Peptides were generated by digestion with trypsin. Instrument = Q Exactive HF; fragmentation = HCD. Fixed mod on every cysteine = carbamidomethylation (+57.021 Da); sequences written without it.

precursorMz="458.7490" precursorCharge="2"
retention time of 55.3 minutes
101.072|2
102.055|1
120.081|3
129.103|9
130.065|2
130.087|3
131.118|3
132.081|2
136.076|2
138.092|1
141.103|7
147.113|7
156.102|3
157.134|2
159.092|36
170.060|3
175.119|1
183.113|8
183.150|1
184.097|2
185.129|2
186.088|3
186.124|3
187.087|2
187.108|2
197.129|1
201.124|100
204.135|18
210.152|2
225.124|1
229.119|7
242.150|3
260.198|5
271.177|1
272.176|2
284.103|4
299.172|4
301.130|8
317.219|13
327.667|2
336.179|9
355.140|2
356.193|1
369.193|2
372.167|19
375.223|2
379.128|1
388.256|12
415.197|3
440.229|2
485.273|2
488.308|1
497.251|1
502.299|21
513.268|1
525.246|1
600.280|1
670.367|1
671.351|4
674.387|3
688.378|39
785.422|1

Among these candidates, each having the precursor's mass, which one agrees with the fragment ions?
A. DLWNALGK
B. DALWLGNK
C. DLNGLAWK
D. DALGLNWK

(A)
Counting the matched b and y ions gives 9 for A, 1 for B, 4 for C and 1 for D.

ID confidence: 0.99
Peaks accounted for:
a2+: 201.12
y6+: 688.38
immonium W: 159.09
y5+: 502.30
internal-WNA: 372.17
y2+: 204.14
y3+: 317.22
y4+: 388.26
y1-H2O+: 129.10
y6-NH3++: 336.18
internal-WN: 301.13
b2+: 229.12
y1+: 147.11
internal-NAL: 299.17
y6-NH3+: 671.35
y2-H2O+: 186.12
internal-NA: 186.09
y1-NH3+: 130.09
b3+: 415.20
internal-ALG: 242.15
y5-NH3+: 485.27
y2-NH3+: 187.11
internal-AL: 185.13
internal-AL-CO: 157.13
internal-NALG: 356.19
b5+: 600.28